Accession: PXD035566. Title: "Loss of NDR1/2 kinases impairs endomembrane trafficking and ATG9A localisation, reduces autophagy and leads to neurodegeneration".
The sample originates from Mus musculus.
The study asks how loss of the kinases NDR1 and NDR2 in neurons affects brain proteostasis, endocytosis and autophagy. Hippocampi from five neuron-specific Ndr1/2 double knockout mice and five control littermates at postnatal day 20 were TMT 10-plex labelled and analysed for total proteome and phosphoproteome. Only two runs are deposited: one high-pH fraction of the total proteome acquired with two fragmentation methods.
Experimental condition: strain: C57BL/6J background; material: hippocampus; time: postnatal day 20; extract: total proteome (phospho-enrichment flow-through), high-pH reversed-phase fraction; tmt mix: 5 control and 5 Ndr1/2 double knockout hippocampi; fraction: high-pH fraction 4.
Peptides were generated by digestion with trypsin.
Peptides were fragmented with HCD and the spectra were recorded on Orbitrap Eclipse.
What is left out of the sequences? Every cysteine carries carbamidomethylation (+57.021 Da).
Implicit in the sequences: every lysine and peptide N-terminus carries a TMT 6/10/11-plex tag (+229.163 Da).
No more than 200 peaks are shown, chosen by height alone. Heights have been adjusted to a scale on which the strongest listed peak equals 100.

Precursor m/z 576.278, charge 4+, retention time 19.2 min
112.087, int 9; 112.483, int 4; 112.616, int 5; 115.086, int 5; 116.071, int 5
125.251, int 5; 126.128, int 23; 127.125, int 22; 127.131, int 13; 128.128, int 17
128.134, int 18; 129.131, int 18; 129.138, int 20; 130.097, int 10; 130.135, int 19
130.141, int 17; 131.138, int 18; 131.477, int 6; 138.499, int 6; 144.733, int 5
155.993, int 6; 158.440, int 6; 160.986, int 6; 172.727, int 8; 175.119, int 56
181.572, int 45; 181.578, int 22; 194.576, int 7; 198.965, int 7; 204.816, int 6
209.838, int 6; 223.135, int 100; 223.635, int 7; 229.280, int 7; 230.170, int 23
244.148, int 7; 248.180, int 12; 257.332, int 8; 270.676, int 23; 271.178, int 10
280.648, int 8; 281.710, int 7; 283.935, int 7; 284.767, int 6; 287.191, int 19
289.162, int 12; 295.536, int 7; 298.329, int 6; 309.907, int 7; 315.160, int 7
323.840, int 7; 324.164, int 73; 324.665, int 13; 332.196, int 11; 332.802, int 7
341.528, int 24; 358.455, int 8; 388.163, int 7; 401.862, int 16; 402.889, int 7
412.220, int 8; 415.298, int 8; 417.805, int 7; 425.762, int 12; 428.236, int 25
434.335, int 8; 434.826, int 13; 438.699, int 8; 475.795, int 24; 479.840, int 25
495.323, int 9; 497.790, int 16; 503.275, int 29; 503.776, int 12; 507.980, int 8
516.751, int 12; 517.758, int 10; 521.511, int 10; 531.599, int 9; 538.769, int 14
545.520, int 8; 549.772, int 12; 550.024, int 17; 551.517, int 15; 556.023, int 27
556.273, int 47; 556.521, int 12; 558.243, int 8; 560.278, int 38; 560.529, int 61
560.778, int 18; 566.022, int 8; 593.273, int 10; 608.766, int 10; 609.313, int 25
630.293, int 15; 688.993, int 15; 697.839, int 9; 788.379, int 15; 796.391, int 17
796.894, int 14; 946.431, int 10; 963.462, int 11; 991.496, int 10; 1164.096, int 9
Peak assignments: 175.12 is y1+ | 223.14 is y3++ | 280.65 is y4++ | 324.16 is y5++ | 438.70 is y7++ | 287.19 is b1+ | 270.68 is b3++ | 425.76 is b6++ | 341.53 is b8+++ | 428.24 is y3-NH3+ | 630.29 is y5-NH3+ | 315.16 is y5-H2O++ | 558.24 is y9-H2O++ | 503.28 is b8-NH3++ | 560.28 is precursor-CH4SO++++ | 112.09 is imm R-NH3 | 230.17 is intact tag | 126.13 is tag reporter | 127.13 is tag reporter | 127.13 is tag reporter | 128.13 is tag reporter | 128.13 is tag reporter | 129.13 is tag reporter | 129.14 is tag reporter | 130.14 is tag reporter | 130.14 is tag reporter | 131.14 is tag reporter | 223.64 is y3++ M+1 | 271.18 is b3++ M+1 | 324.67 is y5++ M+1 | 503.78 is b8-NH3++ M+1 | 560.53 is precursor-CH4SO++++ M+1 | 560.78 is precursor-CH4SO++++ M+2
Proposed sequence: GPRPGRGDM(+15.99)EQNDSDNRR - high
Modifications: oxidation on M9 | Molecular formula: C86[13C]4H149N34[15N]O34S | Monoisotopic mass: 2301.0831 Da | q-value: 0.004 | From protein: Ras GTPase-activating protein-binding protein 2 (G3bp2, P97379) | Taxon: Mus musculus | Neutral mass: 2301.083 Da